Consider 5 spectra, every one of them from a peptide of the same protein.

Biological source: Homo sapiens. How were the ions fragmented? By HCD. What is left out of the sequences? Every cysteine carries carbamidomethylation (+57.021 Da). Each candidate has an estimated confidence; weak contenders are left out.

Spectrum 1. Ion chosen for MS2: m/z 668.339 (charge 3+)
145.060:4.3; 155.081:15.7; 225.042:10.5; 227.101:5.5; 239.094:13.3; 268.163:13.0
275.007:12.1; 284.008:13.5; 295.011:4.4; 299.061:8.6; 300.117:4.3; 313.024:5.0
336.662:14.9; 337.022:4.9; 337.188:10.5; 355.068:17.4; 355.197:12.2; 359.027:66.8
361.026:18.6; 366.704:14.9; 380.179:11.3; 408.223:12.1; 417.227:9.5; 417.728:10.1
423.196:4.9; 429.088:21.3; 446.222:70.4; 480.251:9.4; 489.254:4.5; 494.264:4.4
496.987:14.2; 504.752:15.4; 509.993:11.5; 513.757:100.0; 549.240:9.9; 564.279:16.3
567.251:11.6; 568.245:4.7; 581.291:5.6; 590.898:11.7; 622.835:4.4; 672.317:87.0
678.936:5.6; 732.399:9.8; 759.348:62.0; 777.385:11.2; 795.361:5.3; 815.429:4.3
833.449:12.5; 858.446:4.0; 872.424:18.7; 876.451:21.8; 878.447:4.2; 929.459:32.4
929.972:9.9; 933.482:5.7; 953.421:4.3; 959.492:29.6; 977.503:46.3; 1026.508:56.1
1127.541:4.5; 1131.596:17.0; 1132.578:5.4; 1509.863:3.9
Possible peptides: {"GSPTSHPLVTPGLSPEPSDK": "99%"}
Peak assignments: 145.060: b2+, 155.081: PG internal, 227.101: PE internal, 268.163: PGL internal, 300.117: PSD internal, 336.662: y6++, 355.197: VTPG internal, 380.179: y7++, 423.196: PTSH internal, 446.222: y4+, 480.251: b10-H2O++, 489.254: b10++, 504.752: y10-H2O++, 513.757: y10++, 549.240: b6-H2O+, 564.279: y11++, 567.251: b6+, 581.291: PGLSPE internal, 622.835: b13++, 672.317: y6+, 759.348: y7+, 777.385: b8+, 858.446: b9-H2O+, 872.424: y8+, 876.451: b9+, 929.459: y9+, 929.972: y18++, 959.492: b10-H2O+, 977.503: b10+, 1026.508: y10+, 1127.541: y11+

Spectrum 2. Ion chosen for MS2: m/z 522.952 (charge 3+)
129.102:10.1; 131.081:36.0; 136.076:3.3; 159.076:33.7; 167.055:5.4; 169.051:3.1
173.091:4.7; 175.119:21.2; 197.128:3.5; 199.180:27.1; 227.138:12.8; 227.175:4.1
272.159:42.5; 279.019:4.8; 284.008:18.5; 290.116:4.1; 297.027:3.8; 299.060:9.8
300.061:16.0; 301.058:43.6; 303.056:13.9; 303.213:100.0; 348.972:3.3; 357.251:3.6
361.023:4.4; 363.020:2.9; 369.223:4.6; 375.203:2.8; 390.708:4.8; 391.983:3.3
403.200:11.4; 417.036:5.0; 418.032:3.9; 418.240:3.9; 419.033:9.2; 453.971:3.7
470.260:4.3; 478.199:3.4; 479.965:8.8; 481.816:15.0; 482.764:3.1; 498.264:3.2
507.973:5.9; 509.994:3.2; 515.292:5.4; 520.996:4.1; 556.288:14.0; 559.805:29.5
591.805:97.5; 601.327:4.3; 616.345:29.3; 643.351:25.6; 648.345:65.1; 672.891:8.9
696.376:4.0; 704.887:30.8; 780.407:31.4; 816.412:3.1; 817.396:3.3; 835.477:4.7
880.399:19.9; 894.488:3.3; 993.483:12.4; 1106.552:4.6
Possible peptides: {"SALIAM[Oxidation]AIHGAPDKR": "99%"}
Peak assignments: 131.081: a2+, 159.076: b2+, 175.119: y1+, 199.180: LI-CO internal, 227.175: LI internal, 272.159: b3+, 290.116: AM[Oxidation]A internal, 303.213: y2+, 390.708: y7++, 403.200: IAM[Oxidation]A internal, 418.240: y3+, 470.260: y13+++, 482.764: y9++, 498.264: y4-NH3+, 515.292: y4+, 556.288: y10++, 559.805: y11-CH4SO++, 591.805: y11++, 616.345: y12-CH4SO++, 643.351: y6+, 648.345: y12++, 672.891: y13-CH4SO++, 696.376: y13-NH3++, 704.887: y13++, 780.407: y7+

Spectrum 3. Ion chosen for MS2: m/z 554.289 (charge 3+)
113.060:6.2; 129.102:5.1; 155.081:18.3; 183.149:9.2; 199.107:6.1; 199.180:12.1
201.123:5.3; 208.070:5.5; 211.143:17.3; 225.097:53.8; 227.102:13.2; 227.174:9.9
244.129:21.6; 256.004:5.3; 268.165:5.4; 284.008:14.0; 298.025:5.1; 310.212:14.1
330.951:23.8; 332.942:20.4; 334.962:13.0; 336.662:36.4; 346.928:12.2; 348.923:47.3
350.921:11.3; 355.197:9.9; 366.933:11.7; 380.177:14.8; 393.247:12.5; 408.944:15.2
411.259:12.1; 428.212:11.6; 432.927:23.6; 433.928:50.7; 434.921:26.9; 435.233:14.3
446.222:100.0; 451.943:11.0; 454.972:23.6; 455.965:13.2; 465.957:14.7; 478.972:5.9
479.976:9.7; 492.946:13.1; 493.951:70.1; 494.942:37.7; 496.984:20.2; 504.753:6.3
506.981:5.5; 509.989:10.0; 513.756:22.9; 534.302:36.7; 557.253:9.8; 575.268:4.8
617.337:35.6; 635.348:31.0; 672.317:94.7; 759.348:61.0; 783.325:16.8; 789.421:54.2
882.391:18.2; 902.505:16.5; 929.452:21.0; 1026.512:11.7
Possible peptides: {"SHPLVTPGLSPEPSDK": "99%"}
Peak assignments: 129.102: y1-H2O+, 155.081: PG internal, 183.149: PL-CO internal, 199.107: TP internal, 201.123: VT internal, 211.143: PL internal, 225.097: b2+, 227.102: PE internal, 244.129: y2-H2O+, 268.165: PGL internal, 310.212: PLV internal, 336.662: y6++, 355.197: VTPG internal, 380.177: y7++, 411.259: PLVT internal, 428.212: y4-H2O+, 435.233: b4+, 446.222: y4+, 504.753: y10-H2O++, 513.756: y10++, 534.302: b5+, 557.253: y5-H2O+, 575.268: y5+, 617.337: b6-H2O+, 635.348: b6+, 672.317: y6+, 759.348: y7+, 789.421: b8+, 902.505: b9+, 929.452: y9+, 1026.512: y10+

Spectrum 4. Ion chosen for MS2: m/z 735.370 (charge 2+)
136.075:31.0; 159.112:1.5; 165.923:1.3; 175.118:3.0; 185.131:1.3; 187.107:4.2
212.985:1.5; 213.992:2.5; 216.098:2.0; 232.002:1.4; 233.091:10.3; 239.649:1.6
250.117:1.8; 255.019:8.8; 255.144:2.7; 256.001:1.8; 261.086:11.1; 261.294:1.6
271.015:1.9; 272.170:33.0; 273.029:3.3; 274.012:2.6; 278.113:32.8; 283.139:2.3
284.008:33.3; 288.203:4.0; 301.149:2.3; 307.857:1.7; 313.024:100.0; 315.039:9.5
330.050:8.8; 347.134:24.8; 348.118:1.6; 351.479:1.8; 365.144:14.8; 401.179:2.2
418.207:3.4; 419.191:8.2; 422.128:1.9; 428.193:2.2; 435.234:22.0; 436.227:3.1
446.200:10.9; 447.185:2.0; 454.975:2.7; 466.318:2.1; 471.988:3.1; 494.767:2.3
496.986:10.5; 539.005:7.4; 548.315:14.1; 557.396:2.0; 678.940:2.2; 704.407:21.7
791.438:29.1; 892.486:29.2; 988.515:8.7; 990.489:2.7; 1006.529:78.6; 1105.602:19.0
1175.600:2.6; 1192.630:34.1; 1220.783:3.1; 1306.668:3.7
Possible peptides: {"YNSVNTSGVLYPR": "99%"}
Peak assignments: 136.075: immonium Y, 159.112: SV-CO internal, 175.118: y1+, 187.107: SV internal, 216.098: NT internal, 250.117: a2+, 255.144: y2-NH3+, 261.086: b2-NH3+, 272.170: y2+, 278.113: b2+, 283.139: NSV-H2O internal, 301.149: NSV internal, 347.134: b3-H2O+, 348.118: b3-NH3+, 365.144: b3+, 418.207: y3-NH3+, 435.234: y3+, 446.200: b4-H2O+, 447.185: b4-NH3+, 494.767: y9-H2O++, 548.315: y4+, 704.407: y6+, 791.438: y7+, 892.486: y8+, 988.515: y9-H2O+, 1006.529: y9+, 1105.602: y10+, 1175.600: y11-NH3+, 1192.630: y11+, 1306.668: y12+

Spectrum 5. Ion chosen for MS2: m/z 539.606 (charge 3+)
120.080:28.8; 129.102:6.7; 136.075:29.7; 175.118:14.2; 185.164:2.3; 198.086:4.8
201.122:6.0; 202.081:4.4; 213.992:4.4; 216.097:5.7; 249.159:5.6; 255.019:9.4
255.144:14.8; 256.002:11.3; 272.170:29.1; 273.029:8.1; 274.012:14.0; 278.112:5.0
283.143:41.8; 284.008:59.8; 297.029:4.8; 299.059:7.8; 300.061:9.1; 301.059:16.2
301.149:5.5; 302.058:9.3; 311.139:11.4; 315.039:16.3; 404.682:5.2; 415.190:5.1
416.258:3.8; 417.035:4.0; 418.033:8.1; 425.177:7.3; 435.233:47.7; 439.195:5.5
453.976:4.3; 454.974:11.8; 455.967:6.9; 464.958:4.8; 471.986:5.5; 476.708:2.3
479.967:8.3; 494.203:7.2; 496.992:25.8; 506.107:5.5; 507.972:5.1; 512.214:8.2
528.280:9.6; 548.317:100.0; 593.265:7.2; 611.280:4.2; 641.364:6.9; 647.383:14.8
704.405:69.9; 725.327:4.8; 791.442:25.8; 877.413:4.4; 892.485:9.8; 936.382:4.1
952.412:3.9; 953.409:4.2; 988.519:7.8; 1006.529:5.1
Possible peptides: {"FYNSVNTSGVLYPR": "99%"}
Peak assignments: 120.080: immonium F, 136.075: immonium Y, 175.118: y1+, 198.086: NT-H2O internal, 202.081: NS internal, 216.097: NT internal, 255.144: y2-NH3+, 272.170: y2+, 278.112: YN internal, 283.143: a2+, 301.149: NSV internal, 311.139: b2+, 415.190: NSVN internal, 425.177: b3+, 435.233: y3+, 494.203: b4-H2O+, 512.214: b4+, 548.317: y4+, 593.265: b5-H2O+, 611.280: b5+, 647.383: y5+, 704.405: y6+, 725.327: b6+, 791.442: y7+, 892.485: y8+, 952.412: b9-H2O+, 953.409: b9-H2O+ 13C, 988.519: y9-H2O+, 1006.529: y9+

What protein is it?
Forkhead box protein I1 (FOXI1, Q12951).

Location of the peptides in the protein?
SALIAMAIHGAPDKR (129-143), GSPTSHPLVTPGLSPEPSDK (292-311), SHPLVTPGLSPEPSDK (296-311), FYNSVNTSGVLYPR (360-373), YNSVNTSGVLYPR (361-373).

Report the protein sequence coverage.
They cover 13% of the protein, 49 of its 378 residues.